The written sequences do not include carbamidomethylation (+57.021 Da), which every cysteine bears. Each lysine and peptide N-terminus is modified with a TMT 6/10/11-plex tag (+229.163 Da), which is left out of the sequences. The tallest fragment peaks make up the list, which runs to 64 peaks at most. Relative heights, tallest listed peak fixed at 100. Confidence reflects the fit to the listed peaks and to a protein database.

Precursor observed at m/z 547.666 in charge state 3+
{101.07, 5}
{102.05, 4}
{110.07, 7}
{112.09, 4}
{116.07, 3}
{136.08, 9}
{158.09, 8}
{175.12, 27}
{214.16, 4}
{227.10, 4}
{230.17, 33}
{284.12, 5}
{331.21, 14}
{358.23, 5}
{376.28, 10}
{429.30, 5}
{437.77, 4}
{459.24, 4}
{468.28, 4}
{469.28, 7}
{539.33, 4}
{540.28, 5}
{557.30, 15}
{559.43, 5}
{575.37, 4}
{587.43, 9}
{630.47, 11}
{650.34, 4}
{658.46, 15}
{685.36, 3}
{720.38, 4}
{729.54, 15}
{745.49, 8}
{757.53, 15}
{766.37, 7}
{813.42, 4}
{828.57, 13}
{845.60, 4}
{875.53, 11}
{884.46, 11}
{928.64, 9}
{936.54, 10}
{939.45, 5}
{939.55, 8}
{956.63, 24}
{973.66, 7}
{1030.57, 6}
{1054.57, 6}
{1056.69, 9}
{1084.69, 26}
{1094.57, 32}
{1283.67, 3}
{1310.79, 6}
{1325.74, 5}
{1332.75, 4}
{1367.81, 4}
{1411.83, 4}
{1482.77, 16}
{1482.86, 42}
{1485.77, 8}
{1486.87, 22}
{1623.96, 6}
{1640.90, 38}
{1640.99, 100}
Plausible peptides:
1. KAVAQQPEGVR, near certain
Theoretical neutral mass: 1639.9775 Da
Intensity explained: 55%
Backbone bonds with an ion: 9 of 10
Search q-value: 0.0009
Order taken from the database: P7-E8
Explained peaks: 175.12 is y1, 331.21 is y3, 557.30 is y5, 685.36 is y6, 813.42 is y7, 884.46 is y8, 1054.57 is y10, 587.43 is b1, 658.46 is b2, 757.53 is b3, 828.57 is b4, 956.63 is b5, 1084.69 is b6, 1310.79 is b8, 1367.81 is b9, 158.09 is y1-NH3, 540.28 is y5-NH3, 559.43 is a1, 630.47 is a2, 729.54 is a3, 928.64 is a5, 1056.69 is a6, 1640.99 is p, 284.12 is internal PEG, 101.07 is imm(Q), 102.05 is imm(E), 112.09 is imm(R-NH3), 230.17 is intact tag

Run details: Species of origin: Homo sapiens. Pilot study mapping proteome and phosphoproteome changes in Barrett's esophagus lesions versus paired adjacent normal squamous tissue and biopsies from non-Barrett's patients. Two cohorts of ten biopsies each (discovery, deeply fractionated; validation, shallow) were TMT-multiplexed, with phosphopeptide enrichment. Experimental condition: material: esophageal biopsy; multiplexed: Barrett's esophagus, paired adjacent normal and non-Barrett's control biopsies. The digest was prepared with trypsin. The peptides were measured on Q Exactive HF-X. Fragments with a clear isotope pattern were recalculated as singly charged ions.